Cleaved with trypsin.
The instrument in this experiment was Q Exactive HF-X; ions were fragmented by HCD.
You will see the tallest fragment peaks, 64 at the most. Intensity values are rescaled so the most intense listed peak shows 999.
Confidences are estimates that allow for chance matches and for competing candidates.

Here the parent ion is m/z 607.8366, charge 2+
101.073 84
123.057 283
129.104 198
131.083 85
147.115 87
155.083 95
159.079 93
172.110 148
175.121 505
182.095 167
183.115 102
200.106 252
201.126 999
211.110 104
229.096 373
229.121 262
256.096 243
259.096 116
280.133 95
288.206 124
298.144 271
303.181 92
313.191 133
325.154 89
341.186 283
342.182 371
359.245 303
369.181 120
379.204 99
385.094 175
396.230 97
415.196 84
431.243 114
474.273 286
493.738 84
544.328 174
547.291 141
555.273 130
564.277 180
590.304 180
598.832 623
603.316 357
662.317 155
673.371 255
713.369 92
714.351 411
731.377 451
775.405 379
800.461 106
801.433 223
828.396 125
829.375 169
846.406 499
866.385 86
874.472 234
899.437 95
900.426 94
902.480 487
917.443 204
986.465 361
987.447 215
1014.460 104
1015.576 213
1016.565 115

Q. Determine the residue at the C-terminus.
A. The residue is arginine (R).

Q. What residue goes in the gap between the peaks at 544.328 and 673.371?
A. The gap amounts to 129.043; the matching residue is glutamate (E) at residue mass 129.043.

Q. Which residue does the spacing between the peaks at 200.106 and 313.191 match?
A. A gap of 113.085 fits leucine or isoleucine (L/I), residue mass 113.084.

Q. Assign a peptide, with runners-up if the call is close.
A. QAITQELQQR
Match confidence: secure, 99%

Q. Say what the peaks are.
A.
y1 +R 175.12
y2 +Q 303.18
y3 +Q 431.24
y4 +L 544.33
y5 +E 673.37
y6 +Q 801.43
y7 +T 902.48
b2 +QA 200.11
b3 +I 313.19
b2-H2O 182.10
b4-H2O 396.23
a1 101.07
a2 172.11
p-H2O^2 598.83
Likely co-fragmented peptide: NNLVIDASQNK, charge 2, m/z 608.33; its peaks: y1 147.12, b2 229.10, b3 342.18, y5 547.29, y6 662.32, y7 775.41, y8 874.47